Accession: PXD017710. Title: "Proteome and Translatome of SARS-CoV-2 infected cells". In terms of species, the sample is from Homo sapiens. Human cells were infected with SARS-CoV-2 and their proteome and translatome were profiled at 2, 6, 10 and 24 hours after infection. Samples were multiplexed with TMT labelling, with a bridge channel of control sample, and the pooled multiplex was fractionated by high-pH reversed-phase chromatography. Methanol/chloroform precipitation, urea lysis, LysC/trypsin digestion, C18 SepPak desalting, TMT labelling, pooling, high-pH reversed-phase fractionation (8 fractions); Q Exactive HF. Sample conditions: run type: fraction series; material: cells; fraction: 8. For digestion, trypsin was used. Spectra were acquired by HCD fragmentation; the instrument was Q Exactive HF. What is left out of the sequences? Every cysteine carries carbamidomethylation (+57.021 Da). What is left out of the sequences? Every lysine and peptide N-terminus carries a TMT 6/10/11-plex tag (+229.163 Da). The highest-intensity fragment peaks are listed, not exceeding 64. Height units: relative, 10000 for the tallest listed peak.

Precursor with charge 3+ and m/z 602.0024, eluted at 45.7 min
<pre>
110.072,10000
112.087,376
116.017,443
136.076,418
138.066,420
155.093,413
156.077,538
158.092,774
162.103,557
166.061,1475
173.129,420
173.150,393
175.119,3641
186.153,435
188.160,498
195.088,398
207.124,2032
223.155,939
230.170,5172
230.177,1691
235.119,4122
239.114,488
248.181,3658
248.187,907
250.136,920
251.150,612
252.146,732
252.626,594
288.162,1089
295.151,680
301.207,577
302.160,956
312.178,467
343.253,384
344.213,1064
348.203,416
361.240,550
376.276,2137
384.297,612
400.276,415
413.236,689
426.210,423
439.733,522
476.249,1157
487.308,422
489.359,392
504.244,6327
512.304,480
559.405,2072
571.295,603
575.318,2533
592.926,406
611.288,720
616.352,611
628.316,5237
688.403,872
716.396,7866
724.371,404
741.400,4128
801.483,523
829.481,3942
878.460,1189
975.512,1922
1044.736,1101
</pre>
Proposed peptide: NCVILPHIGSATHR - very strong, 99%
Modified residues: only the fixed ones; Formula: C75[13C]4H131N24[15N]O21S; Monoisotopic mass: 1802.9777 Da; Mass error: +4.3 ppm; Intensity explained: 71%; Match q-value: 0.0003; Protein: Glyoxylate reductase/hydroxypyruvate reductase (GRHPR, Q9UBQ7); Position in protein: 287-300; Organism: Homo sapiens; Precursor neutral mass: 1802.985 Da
Fragment ions: 110.072 [imm(H)] | 112.087 [imm(R-17)] | 158.092 [y1-17] | 175.119 [y1] | 207.124 [int. PH-28] | 223.155 [int. HI-28] | 230.170 [cleaved tag] | 235.119 [int. PH] | 239.114 [int. TH] | 251.150 [int. HI] | 295.151 [y2-17] | 312.178 [y2] | 344.213 [b1] | 348.203 [int. LPH] | 439.733 [y8^2] | 476.249 [a2] | 504.244 [b2] | 571.295 [y5] | 575.318 [a3] | 611.288 [y6-17] | 628.316 [y6] | 688.403 [a4] | 716.396 [b4] | 724.371 [y7-17] | 741.400 [y7] | 801.483 [a5] | 829.481 [b5] | 878.460 [y8] | 975.512 [y9]